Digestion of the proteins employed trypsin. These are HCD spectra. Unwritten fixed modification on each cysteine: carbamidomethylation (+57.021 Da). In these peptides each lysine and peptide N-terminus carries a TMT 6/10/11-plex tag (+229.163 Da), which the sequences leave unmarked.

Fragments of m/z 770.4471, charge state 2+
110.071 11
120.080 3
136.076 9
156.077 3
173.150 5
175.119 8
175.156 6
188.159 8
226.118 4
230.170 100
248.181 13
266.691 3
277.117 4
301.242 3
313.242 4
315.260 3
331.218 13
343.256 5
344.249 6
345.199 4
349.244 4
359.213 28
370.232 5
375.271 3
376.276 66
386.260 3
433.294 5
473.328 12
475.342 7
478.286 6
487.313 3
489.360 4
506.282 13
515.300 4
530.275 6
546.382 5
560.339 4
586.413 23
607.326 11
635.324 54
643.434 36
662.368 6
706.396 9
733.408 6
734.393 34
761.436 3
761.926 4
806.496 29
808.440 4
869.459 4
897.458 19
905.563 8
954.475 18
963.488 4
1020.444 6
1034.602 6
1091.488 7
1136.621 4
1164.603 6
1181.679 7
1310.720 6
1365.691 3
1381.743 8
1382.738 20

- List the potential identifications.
  EFEVYGPIK (99%)

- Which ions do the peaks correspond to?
  230.170 = cleaved tag; 376.276 = y1; 635.324 = b3; 643.434 = y4; 734.393 = b4; 806.496 = y5; 359.213 = b1; 586.413 = y3; 897.458 = b5; 954.475 = b6; 331.218 = a1; 506.282 = b2; 607.326 = a3; 136.076 = Imm-Y; 706.396 = a4; 905.563 = y6; 1181.679 = y8; 478.286 = a2; 1034.602 = y7; 869.459 = a5; 489.360 = y2; 277.117 = internal FE; 761.926 = precursor-NH3 2+; 761.436 = precursor-H2O 2+; 120.080 = Imm-F

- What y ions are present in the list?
  y1, y2, y3, y4, y5, y6, y7 and y8.